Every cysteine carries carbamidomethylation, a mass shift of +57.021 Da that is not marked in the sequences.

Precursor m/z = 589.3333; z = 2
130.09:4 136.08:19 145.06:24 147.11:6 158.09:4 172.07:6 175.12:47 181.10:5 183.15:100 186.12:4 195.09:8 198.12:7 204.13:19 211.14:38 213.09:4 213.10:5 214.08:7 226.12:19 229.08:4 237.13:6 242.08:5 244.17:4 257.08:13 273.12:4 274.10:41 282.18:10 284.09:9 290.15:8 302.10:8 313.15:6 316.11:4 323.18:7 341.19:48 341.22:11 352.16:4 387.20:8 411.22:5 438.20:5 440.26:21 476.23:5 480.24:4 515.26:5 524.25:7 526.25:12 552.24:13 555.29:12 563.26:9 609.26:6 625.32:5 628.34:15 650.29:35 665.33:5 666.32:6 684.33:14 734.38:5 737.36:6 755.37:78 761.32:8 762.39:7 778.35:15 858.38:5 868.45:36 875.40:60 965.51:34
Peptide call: LVPLAEDVHGK (99%)
Mods: none
Formula: C53H88N14O16
Mass error: +1.5 ppm
Bonds covered: 9 of 10
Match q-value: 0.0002
Protein: Apolipoprotein A-IV (APOA4, F6RZ27)
Protein positions: 270-280
Species: Equus caballus
What each peak is: y1-NH3 = 130.09, y1 = 147.11, y2-H2O = 186.12, y2 = 204.13, int PLA = 282.18, int AED = 316.11, y3-H2O = 323.18, y3 = 341.19, int DVH = 352.16, int PLAE = 411.22, y4 = 440.26, int PLAED = 526.25, y5 = 555.29, int PLAEDV = 625.32, y6-H2O = 666.32, y6 = 684.33, y7-H2O = 737.36, y7 = 755.37, y8 = 868.45, y9 = 965.51

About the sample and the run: Sample organism: Equus caballus. The sample: material: synovial fluid; health: osteochondrosis; extract: ProteoMiner low-abundance protein enrichment, on-bead tryptic digest. Digested with trypsin. The measurements were made on Q Exactive.